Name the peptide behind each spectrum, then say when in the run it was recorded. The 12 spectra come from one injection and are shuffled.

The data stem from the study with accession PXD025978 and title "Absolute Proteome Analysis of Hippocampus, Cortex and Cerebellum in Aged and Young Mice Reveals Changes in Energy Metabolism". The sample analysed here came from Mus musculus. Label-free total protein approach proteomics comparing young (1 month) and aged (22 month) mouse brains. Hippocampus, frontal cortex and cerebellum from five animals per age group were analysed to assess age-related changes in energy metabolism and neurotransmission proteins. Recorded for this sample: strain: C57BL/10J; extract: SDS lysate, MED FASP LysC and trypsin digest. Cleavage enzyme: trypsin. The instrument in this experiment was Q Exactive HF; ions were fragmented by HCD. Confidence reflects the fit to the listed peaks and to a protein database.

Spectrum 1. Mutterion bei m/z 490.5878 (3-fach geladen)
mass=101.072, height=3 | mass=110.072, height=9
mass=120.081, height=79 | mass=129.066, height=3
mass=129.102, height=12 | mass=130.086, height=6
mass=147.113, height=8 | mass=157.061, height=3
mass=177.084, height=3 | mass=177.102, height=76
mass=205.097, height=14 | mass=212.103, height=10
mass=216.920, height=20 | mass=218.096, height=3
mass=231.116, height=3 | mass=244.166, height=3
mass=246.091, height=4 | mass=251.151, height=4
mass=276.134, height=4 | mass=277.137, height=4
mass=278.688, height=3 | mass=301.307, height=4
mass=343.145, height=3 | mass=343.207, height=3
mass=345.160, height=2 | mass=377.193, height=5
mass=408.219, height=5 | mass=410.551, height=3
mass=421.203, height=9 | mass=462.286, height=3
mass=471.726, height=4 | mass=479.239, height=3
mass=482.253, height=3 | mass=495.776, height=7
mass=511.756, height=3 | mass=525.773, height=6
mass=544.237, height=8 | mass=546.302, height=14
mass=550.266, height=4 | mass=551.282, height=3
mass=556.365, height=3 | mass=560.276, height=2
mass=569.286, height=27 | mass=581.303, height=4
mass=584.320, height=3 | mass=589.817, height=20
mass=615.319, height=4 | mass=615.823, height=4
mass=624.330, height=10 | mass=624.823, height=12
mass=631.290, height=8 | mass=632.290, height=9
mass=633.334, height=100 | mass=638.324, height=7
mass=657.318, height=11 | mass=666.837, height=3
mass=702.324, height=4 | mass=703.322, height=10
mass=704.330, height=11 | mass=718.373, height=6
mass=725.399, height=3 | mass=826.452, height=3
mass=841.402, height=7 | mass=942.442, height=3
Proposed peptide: GFSSTFTGERRPK
Confidence in the match: 0.99
Ion assignments:
120.081 → imm. F
129.102 → y1-H2O
130.086 → y1-NH3
147.113 → y1
177.102 → a2
205.097 → b2
244.166 → y2
278.688 → y4²⁺
343.207 → y5²⁺
495.776 → y8²⁺
546.302 → y9²⁺
556.365 → y4
581.303 → y10-NH3²⁺
589.817 → y10²⁺
624.330 → y11-H2O²⁺
624.823 → y11-NH3²⁺
633.334 → y11²⁺
725.399 → y6-NH3
826.452 → y7-NH3
tR = 29.0 min

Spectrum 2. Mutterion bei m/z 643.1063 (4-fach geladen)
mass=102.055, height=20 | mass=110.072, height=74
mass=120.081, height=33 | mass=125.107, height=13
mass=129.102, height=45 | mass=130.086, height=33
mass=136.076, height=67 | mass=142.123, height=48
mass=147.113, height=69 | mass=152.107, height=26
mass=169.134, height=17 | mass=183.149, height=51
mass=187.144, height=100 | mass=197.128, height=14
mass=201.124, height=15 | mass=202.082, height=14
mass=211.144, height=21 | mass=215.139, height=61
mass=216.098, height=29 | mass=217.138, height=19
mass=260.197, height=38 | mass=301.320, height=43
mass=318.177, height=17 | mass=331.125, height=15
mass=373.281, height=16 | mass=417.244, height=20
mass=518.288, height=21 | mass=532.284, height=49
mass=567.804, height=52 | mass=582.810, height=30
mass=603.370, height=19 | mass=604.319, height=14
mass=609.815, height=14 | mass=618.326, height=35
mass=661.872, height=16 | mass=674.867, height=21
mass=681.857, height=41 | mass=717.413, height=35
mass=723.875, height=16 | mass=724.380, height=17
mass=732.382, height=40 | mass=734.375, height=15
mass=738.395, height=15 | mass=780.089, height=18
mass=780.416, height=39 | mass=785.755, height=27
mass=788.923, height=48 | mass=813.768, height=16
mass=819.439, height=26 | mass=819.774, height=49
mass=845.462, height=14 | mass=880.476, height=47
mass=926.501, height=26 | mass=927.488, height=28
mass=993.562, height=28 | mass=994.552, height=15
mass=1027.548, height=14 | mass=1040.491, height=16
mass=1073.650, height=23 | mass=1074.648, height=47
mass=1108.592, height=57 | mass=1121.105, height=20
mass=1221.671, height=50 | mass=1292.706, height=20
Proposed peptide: LTNSEIIRVNHALDLYNTEILK
Confidence in the match: 0.99
Ion assignments:
102.055 → imm. E
110.072 → imm. H
129.102 → y1-H2O
130.086 → y1-NH3
136.076 → imm. Y
147.113 → y1
187.144 → y3²⁺
197.128 → b2-H2O
202.082 → internal NS
215.139 → b2
216.098 → internal TN
260.197 → y2
331.125 → internal NSE
373.281 → y3
603.370 → y5
674.867 → b12²⁺
717.413 → y6
780.416 → b14-NH3²⁺
785.755 → y20³⁺
788.923 → b14²⁺
819.439 → y21³⁺
819.774 → y21³⁺ iso1
845.462 → b15²⁺
880.476 → y7
993.562 → y8
1108.592 → y9
1121.105 → y19²⁺
1221.671 → y10
1292.706 → y11
tR = 90.1 min

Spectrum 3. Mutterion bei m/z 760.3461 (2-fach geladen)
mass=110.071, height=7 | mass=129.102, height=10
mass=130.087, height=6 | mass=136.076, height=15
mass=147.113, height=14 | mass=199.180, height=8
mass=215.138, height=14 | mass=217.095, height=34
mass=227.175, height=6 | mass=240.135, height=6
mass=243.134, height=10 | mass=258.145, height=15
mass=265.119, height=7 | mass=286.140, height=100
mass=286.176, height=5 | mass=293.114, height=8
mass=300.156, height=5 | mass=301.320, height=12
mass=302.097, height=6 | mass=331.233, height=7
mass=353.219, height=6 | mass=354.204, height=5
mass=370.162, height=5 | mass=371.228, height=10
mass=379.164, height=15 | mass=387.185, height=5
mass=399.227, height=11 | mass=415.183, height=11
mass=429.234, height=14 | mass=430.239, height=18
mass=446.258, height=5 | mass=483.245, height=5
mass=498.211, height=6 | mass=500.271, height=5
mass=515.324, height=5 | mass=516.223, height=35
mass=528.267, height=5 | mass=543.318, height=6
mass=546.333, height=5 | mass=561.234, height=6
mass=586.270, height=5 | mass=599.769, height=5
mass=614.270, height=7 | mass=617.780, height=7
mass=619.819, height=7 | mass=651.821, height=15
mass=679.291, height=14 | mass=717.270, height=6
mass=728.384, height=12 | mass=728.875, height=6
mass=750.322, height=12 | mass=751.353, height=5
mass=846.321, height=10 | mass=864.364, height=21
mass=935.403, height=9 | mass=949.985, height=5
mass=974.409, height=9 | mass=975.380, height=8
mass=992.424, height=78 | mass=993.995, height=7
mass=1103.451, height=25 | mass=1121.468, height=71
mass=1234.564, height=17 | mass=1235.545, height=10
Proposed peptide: GDLLEGANAYHCEK
Confidence in the match: 0.99
Ion assignments:
110.071 → imm. H
129.102 → y1-H2O
130.087 → y1-NH3
136.076 → imm. Y
147.113 → y1
199.180 → internal LL-CO
215.138 → internal LE-CO
227.175 → internal LL
243.134 → internal LE
258.145 → a3
286.140 → b3
300.156 → internal LEG
371.228 → a4
379.164 → y3
399.227 → b4
498.211 → y4-H2O
500.271 → a5
516.223 → y4
528.267 → b5
561.234 → y10²⁺
617.780 → y11²⁺
679.291 → y5
750.322 → y6
864.364 → y7
935.403 → y8
974.409 → y9-H2O
992.424 → y9
1103.451 → y10-H2O
1121.468 → y10
tR = 48.0 min

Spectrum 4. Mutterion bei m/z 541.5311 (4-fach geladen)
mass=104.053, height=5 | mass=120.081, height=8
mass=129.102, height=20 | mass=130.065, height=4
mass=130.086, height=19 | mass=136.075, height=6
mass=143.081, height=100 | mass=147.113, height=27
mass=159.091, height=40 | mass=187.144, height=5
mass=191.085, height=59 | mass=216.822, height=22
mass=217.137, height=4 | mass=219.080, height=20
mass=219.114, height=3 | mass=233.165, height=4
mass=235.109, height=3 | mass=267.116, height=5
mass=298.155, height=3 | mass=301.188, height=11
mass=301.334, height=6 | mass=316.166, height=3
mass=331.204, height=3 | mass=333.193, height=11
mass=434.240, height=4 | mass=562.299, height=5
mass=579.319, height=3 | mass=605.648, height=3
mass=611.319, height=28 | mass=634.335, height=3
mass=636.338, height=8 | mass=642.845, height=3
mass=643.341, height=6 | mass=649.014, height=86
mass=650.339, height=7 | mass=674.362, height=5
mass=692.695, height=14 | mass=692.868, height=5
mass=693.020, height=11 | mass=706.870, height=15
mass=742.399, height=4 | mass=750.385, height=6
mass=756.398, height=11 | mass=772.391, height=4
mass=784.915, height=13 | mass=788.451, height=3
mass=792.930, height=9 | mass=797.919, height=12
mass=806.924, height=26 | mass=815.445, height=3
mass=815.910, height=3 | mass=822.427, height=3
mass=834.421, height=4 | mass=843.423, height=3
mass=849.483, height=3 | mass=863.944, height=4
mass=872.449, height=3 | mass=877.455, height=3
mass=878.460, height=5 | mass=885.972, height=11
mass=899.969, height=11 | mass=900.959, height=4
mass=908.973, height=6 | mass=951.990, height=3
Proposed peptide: SMLFQRELRPNEEVTWK
Confidence in the match: 0.99
Ion assignments:
104.053 → imm. M
120.081 → imm. F
129.102 → y1-H2O
130.086 → y1-NH3
147.113 → y1
159.091 → imm. W
191.085 → a2
219.080 → b2
316.166 → y2-NH3
333.193 → y2
434.240 → y3
562.299 → y13³⁺
611.319 → y14³⁺
636.338 → y10²⁺
649.014 → y15³⁺
692.695 → y16³⁺
815.910 → b13²⁺
834.421 → y13-NH3²⁺
tR = 69.6 min

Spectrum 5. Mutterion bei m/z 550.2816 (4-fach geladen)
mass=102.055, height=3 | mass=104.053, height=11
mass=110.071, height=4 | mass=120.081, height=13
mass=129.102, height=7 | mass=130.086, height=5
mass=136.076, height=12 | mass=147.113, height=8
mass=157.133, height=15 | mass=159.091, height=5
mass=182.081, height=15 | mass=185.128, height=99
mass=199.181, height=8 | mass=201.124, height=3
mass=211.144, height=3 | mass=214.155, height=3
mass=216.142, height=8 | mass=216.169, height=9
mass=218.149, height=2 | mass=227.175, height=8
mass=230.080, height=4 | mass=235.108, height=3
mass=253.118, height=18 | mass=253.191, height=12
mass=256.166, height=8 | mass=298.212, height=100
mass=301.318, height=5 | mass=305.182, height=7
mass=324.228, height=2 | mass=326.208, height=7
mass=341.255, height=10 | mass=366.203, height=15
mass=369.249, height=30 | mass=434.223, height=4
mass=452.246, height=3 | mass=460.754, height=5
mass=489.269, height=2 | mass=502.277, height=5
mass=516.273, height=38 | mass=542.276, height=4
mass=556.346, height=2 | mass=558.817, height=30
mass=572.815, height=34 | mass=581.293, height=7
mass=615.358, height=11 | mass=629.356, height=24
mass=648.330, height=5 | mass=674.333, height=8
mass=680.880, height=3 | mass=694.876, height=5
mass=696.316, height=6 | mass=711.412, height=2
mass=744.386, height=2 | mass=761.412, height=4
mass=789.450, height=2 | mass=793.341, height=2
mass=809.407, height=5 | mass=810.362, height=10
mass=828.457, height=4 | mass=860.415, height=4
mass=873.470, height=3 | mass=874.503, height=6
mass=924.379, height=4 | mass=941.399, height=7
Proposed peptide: GLYRRGEAQLLMNDFESAK
Confidence in the match: 0.99
Ion assignments:
102.055 → imm. E
104.053 → imm. M
120.081 → imm. F
129.102 → y1-H2O
130.086 → y1-NH3
136.076 → imm. Y
147.113 → y1
201.124 → y2-NH3
218.149 → y2
305.182 → y3
434.223 → y4
452.246 → b8²⁺
516.273 → b9²⁺
572.815 → b10²⁺
581.293 → y5
629.356 → b11²⁺
694.876 → b12²⁺
696.316 → y6
793.341 → y7-NH3
809.407 → b14²⁺
810.362 → y7
924.379 → y8-NH3
941.399 → y8
tR = 68.4 min

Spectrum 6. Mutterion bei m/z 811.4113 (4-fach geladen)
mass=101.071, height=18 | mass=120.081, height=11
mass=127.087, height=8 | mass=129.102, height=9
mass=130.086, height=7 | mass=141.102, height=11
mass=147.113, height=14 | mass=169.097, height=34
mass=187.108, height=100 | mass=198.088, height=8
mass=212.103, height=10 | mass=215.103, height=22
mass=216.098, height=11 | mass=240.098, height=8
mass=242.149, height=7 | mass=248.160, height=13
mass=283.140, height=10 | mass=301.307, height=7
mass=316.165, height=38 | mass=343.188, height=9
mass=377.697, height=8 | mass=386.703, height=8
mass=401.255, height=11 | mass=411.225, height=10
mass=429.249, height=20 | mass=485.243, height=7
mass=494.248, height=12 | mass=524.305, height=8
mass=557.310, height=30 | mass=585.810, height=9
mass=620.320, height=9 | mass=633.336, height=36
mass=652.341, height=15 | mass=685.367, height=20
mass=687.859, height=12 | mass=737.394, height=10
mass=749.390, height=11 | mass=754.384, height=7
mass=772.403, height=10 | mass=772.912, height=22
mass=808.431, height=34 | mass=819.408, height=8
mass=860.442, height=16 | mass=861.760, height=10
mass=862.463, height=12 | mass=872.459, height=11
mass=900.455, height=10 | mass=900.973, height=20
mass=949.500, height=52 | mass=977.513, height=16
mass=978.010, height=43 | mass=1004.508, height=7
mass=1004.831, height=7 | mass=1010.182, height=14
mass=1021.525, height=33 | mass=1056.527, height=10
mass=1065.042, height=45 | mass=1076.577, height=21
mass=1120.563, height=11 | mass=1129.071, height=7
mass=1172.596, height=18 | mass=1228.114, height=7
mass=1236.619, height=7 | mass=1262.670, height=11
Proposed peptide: DVPAFLQQSQSSGPGQAAVWHRLEELYTK
Confidence in the match: 0.99
Ion assignments:
101.071 → imm. Q
120.081 → imm. F
129.102 → y1-H2O
130.086 → y1-NH3
141.102 → internal PA-CO
147.113 → y1
169.097 → internal PA
187.108 → a2
198.088 → internal QS-H2O
212.103 → internal GPG
215.103 → b2
216.098 → internal QS
242.149 → internal LQ
248.160 → y2
283.140 → internal PGQ
316.165 → internal PAF
411.225 → y3
429.249 → internal PAFL
494.248 → internal AVWH
524.305 → y4
557.310 → internal PAFLQ
585.810 → y9-H2O²⁺
633.336 → y16³⁺
652.341 → y17³⁺
685.367 → internal PAFLQQ
687.859 → y10²⁺
737.394 → y11²⁺
754.384 → b7-NH3
772.912 → y12²⁺
808.431 → y13²⁺
872.459 → y14²⁺
900.973 → y15²⁺
949.500 → y16²⁺
978.010 → y17²⁺
1010.182 → y27³⁺
1021.525 → y18²⁺
1056.527 → y19-NH3²⁺
1065.042 → y19²⁺
1120.563 → y20-NH3²⁺
1129.071 → y20²⁺
1172.596 → y21²⁺
1228.114 → y22-NH3²⁺
1236.619 → y22²⁺
tR = 104.2 min

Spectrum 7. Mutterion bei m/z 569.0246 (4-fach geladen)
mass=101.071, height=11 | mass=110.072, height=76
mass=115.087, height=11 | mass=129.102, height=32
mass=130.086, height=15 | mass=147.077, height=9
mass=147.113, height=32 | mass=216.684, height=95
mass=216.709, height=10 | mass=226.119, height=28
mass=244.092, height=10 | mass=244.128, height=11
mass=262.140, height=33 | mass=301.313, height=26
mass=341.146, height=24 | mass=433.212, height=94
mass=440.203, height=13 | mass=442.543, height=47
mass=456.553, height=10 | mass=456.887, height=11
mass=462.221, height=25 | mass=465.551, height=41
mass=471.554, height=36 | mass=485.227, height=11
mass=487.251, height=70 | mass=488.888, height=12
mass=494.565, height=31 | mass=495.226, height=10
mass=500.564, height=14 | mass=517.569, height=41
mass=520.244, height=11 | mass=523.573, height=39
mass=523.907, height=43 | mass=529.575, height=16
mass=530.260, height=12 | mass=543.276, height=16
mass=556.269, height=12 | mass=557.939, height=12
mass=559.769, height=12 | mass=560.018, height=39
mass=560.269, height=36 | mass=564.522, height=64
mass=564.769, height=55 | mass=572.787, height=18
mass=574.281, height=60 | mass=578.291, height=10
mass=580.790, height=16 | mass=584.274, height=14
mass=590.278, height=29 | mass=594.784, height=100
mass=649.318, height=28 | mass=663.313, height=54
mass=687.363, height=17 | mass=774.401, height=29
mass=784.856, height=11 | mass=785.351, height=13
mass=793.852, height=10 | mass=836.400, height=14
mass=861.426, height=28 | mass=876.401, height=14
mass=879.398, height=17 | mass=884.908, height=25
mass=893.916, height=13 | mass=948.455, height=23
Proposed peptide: ERSPRPQSFCHSSSISPQDK
Confidence in the match: 0.99
Ion assignments:
101.071 → imm. Q
110.072 → imm. H
129.102 → y1-H2O
130.086 → y1-NH3
147.113 → y1
226.119 → internal PQ
244.092 → internal QD
244.128 → y4²⁺
262.140 → y2
341.146 → internal PQD
442.543 → b11³⁺
471.554 → b12³⁺
487.251 → y4
500.564 → b13³⁺
517.569 → y14³⁺
529.575 → b14³⁺
543.276 → b9²⁺
556.269 → y5-H2O
564.522 → prec-H2O⁴⁺
564.769 → prec-NH3⁴⁺
574.281 → y5
594.784 → b10²⁺
663.313 → b11²⁺
687.363 → y6
774.401 → y7
784.856 → b14-H2O²⁺
785.351 → b14-NH3²⁺
793.852 → b14²⁺
861.426 → y8
884.908 → b16-H2O²⁺
893.916 → b16²⁺
948.455 → y9
tR = 30.4 min

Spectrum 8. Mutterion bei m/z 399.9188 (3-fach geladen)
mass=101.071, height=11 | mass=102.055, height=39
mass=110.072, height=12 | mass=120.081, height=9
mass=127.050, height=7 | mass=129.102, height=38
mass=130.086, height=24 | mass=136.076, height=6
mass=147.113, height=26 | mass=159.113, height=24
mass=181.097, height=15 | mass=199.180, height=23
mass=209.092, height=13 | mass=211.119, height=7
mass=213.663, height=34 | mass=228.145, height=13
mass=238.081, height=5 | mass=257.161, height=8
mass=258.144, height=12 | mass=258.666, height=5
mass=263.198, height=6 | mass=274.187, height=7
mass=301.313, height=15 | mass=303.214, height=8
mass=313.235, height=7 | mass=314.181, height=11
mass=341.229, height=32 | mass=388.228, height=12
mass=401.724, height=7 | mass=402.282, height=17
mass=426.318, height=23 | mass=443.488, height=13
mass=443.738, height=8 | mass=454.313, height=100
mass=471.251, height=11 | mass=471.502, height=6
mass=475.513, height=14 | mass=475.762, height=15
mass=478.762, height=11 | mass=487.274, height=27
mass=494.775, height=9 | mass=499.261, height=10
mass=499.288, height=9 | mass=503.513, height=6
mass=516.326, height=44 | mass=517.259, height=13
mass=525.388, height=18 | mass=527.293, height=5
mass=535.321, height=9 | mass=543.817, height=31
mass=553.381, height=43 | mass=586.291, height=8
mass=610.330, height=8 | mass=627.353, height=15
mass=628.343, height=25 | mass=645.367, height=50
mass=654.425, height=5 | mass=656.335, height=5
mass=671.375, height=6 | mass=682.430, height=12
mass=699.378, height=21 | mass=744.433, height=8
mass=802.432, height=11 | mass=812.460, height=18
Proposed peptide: ARLLVENVRK
Confidence in the match: 0.99
Ion assignments:
102.055 → imm. E
129.102 → y1-H2O
130.086 → y1-NH3
147.113 → y1
211.119 → b2-NH3
228.145 → b2
258.666 → y4²⁺
303.214 → y2
313.235 → a3
314.181 → y5-H2O²⁺
341.229 → b3
402.282 → y3
426.318 → a4
454.313 → b4
499.261 → internal ENVR
516.326 → y4
525.388 → a5
553.381 → b5
627.353 → y5-H2O
628.343 → y5-NH3
645.367 → y5
654.425 → a6
682.430 → b6
744.433 → y6
tR = 28.1 min

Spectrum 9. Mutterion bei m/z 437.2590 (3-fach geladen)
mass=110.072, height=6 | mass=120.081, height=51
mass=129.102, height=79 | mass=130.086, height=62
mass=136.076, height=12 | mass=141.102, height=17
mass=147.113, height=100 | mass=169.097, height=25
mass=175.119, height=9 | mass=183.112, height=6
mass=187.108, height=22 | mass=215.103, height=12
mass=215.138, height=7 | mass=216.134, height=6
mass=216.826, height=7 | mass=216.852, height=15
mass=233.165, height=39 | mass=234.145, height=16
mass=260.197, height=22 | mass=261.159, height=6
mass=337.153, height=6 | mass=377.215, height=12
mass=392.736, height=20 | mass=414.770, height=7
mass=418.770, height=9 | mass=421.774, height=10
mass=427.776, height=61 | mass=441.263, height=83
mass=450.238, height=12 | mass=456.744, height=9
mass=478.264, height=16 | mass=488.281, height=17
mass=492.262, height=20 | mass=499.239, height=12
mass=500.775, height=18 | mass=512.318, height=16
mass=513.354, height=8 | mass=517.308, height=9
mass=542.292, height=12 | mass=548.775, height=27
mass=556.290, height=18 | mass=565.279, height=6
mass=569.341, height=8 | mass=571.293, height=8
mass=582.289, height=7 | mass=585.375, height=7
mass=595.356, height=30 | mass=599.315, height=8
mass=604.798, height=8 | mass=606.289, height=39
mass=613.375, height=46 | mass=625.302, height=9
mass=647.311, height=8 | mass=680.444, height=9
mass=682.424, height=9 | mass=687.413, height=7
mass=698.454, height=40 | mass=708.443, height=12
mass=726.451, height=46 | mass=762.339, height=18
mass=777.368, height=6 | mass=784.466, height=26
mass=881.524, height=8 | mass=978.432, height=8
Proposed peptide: FIPAPPSSPLRK
Confidence in the match: 0.98
Ion assignments:
120.081 → imm. F
129.102 → y1-H2O
130.086 → y1-NH3
147.113 → y1
233.165 → a2
261.159 → b2
392.736 → y7²⁺
441.263 → y8²⁺
513.354 → y4
687.413 → y6
784.466 → y7
881.524 → y8
tR = 57.3 min

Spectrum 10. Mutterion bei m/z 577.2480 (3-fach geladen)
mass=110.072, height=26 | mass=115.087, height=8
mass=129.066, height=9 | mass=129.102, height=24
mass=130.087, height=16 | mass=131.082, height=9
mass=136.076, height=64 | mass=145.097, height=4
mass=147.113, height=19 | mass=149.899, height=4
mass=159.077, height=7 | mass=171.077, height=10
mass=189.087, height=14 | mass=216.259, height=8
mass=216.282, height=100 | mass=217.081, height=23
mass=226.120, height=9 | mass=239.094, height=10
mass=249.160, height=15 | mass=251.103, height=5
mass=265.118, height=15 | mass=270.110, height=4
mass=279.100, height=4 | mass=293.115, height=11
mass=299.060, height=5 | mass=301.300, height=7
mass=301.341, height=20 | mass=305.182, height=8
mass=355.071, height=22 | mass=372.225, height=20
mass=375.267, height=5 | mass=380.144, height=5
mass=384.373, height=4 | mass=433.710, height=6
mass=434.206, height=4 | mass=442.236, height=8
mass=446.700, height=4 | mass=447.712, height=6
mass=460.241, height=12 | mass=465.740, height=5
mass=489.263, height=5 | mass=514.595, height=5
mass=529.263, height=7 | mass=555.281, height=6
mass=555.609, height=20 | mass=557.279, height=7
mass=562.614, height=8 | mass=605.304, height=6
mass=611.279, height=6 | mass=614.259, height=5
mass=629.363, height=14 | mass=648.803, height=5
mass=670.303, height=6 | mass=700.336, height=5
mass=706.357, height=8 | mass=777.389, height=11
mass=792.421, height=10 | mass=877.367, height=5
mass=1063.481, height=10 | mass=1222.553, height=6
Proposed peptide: TDYESAGDNATYHGTK
Confidence in the match: 0.99
Ion assignments:
110.072 → imm. H
129.102 → y1-H2O
130.087 → y1-NH3
136.076 → imm. Y
147.113 → y1
189.087 → a2
217.081 → b2
305.182 → y3
380.144 → b3
442.236 → y4
605.304 → y5
611.279 → y12²⁺
706.357 → y6
777.389 → y7
1063.481 → y10
tR = 24.5 min

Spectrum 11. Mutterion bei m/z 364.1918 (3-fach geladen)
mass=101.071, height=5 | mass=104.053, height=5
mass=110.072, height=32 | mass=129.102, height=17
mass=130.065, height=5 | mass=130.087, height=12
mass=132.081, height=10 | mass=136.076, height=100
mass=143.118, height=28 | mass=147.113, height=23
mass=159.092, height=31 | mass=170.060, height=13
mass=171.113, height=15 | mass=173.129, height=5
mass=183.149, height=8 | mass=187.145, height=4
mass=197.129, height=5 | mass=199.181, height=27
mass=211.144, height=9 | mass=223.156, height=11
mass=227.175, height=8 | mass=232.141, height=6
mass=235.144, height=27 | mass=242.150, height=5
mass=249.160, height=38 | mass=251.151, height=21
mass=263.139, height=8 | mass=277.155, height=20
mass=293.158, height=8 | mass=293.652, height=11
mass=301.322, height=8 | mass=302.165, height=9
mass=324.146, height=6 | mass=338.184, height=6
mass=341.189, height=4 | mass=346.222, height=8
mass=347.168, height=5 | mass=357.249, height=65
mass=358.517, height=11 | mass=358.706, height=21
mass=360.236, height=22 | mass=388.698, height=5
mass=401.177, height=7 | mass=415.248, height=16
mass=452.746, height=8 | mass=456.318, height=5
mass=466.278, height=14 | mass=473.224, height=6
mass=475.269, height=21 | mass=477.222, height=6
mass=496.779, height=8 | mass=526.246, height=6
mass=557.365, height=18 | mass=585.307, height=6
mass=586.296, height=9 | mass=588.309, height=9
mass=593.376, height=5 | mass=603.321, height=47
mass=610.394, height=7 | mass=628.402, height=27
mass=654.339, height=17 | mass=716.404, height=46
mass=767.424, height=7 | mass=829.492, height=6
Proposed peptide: WHLGMYRK
Confidence in the match: 0.99
Ion assignments:
104.053 → imm. M
110.072 → imm. H
129.102 → y1-H2O
130.087 → y1-NH3
136.076 → imm. Y
147.113 → y1
159.092 → imm. W
302.165 → y7³⁺
324.146 → b2
358.517 → prec-NH3³⁺
452.746 → y7²⁺
466.278 → y3
654.339 → y5
767.424 → y6
tR = 37.3 min

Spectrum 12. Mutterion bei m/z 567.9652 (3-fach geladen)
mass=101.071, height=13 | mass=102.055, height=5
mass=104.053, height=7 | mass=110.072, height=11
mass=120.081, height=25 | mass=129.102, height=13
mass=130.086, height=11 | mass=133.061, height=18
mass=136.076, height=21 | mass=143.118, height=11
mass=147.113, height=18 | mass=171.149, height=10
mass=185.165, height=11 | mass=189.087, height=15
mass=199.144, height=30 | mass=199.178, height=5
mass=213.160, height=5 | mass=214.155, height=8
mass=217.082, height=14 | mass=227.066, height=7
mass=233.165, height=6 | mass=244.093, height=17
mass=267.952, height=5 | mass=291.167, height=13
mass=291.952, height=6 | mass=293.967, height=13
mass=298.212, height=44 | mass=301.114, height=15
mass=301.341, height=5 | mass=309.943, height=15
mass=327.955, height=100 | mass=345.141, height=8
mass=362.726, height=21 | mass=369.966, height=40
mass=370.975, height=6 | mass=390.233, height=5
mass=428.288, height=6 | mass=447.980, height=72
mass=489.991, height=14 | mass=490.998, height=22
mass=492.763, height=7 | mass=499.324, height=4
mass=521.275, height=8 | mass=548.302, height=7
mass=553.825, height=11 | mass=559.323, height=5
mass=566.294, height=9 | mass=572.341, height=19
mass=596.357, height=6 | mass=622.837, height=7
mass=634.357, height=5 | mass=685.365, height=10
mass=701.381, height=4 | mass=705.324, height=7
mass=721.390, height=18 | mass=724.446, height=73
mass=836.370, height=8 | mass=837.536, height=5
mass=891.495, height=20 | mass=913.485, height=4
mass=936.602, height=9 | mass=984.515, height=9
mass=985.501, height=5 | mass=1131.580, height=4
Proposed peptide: SEQILFAEVHSSNIK
Confidence in the match: 0.99
Ion assignments:
101.071 → imm. Q
102.055 → imm. E
110.072 → imm. H
120.081 → imm. F
129.102 → y1-H2O
130.086 → y1-NH3
147.113 → y1
189.087 → a2
217.082 → b2
345.141 → b3
492.763 → y9²⁺
548.302 → y5
566.294 → y10²⁺
622.837 → y11²⁺
685.365 → y6
913.485 → y8
984.515 → y9
1131.580 → y10
Further peaks fit a co-eluting peptide: DQGLSIMVSGK/2 at m/z 567.79, with b2 244.093, y3 291.167, b3 301.114, y4 390.233, y5 521.275, y6 634.357, y7 721.390, y9 891.495
tR = 65.5 min